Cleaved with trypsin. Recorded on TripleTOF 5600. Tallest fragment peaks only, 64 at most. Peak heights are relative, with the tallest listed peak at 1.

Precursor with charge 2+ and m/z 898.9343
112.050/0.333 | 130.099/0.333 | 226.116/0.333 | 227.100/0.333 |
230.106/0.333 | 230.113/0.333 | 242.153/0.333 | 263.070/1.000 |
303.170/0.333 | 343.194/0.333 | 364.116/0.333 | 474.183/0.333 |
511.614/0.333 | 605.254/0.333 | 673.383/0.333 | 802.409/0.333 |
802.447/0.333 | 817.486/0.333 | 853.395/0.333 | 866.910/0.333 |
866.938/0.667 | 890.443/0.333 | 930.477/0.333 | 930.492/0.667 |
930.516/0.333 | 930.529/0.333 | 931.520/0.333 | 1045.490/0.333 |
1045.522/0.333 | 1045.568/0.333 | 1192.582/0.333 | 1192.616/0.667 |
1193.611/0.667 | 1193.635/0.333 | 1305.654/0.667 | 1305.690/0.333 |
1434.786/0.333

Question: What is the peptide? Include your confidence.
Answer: M[+15.9949]DTQLFDKEEQLQR
Probability correct: 0.99

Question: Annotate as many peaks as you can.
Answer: 802.409 y6; 930.492 y7; 1045.522 y8; 1192.582 y9; 1305.690 y10; 263.070 b2; 364.116 b3; 605.254 b5; 343.194 int. TQL